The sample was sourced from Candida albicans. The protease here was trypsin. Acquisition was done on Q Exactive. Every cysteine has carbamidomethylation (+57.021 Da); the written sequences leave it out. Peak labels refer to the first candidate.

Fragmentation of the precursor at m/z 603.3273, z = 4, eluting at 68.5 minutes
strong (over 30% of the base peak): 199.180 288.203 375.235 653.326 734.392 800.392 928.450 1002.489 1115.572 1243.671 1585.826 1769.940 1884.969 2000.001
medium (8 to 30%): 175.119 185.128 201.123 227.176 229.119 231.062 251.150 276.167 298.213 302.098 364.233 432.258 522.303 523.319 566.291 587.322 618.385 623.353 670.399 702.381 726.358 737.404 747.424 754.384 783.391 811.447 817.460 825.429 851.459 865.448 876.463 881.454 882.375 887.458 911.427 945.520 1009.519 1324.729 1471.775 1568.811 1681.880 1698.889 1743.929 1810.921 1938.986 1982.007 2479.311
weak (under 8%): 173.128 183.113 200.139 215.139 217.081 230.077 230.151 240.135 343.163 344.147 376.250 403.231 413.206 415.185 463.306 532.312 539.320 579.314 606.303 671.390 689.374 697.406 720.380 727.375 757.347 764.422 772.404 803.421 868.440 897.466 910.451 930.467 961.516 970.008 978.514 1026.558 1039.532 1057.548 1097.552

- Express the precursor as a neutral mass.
  First m/z − 1.00728, then × 4: 2409.280 Da.

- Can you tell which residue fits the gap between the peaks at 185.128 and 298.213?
  Spacing 113.085 -> leucine or isoleucine (L/I), residue mass 113.084.

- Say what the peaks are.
  185.128 b2; 298.213 b3; 302.098 internal-DDA; 343.163 internal-IDN; 344.147 internal-LDD; 376.250 y3; 415.185 internal-LDDA; 539.320 y4; 702.381 y5; 876.463 y15-H2O++; 887.458 y7; 1002.489 y8; 1009.519 b18-NH3++; 1097.552 y9-H2O; 1115.572 y9; 1243.671 y10; 1568.811 y13-NH3; 1585.826 y13; 1681.880 y14-NH3; 1698.889 y14; 1769.940 y15; 1884.969 y16; 1982.007 y17-H2O; 2000.001 y17

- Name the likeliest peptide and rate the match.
  AILLDDAIDNLKLDGQYYTKK [99%]
Probable second peptide in the scan: KPLTM[+15.9949]FFQFSYDLR (3+), giving 175.119 y1; 288.203 y2; 403.231 y3; 566.291 y4; 587.322 b5; 653.326 y5; 734.392 b6; 800.392 y6; 881.454 b7; 928.450 y7